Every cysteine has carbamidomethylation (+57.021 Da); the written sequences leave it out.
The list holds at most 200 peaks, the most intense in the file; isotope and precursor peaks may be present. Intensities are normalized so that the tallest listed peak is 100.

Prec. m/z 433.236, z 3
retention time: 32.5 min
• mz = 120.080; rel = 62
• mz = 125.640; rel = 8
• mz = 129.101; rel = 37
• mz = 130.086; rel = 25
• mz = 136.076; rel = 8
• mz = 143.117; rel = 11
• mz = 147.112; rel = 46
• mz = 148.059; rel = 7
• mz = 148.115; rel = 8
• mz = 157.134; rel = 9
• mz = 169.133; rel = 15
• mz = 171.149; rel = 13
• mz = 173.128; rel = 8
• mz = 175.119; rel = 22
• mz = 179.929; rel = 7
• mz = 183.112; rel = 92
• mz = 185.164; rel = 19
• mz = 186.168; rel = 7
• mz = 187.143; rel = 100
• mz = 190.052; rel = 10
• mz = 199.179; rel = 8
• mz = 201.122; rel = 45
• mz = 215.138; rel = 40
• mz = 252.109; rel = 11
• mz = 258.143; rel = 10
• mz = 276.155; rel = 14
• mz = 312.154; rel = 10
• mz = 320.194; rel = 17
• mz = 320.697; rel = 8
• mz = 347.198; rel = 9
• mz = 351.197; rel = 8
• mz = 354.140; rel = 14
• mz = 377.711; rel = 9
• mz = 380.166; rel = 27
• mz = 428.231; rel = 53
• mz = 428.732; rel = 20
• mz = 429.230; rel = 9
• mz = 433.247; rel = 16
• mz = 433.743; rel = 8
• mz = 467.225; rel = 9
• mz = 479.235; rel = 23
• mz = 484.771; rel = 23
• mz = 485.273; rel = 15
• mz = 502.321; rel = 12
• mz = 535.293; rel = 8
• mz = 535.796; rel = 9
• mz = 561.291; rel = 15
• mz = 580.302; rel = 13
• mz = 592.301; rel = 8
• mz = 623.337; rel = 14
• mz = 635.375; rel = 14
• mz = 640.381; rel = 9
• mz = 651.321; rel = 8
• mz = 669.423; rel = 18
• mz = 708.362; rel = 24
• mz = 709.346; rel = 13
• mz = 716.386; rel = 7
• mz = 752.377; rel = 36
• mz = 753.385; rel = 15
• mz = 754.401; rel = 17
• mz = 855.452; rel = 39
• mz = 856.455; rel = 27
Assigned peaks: y1-H2O 129.101, y1-NH3 130.086, y1 147.112, y1 isotope 148.115, a2 201.122, y2-H2O 258.143, y2 276.155, b3-H2O 312.154, y5 2+ 320.194, y5 2+ isotope 320.697, int TDH 354.140, y6 2+ 377.711, y7 2+ 428.231, y7 2+ isotope 428.732, y7 2+ 2nd isotope 429.230, int LTDH 467.225, y8 2+ 484.771, y8 2+ isotope 485.273, y4 502.321, y9 2+ 535.293, y9 2+ isotope 535.796, y6 754.401, y7 855.452, y7 isotope 856.455
Shortlist:
#1 EVTLTDHLIEK (prob. 0.99)
Mods: none
Matched intensity: 39%
Protein match: Nitrogen permease regulator 2 (nprl-2, W6RQZ3)
Residues: 220-230
Residues the ladder does not order: E1-V2

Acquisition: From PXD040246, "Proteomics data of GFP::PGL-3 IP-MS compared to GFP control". Sample from Caenorhabditis elegans. The sample: material: embryos; treatment: heat stress (26 °C); extract: GFP-Trap immunoprecipitation. Enzyme used for proteolysis: trypsin. Peptides were fragmented with HCD and the spectra were recorded on Orbitrap Exploris 480.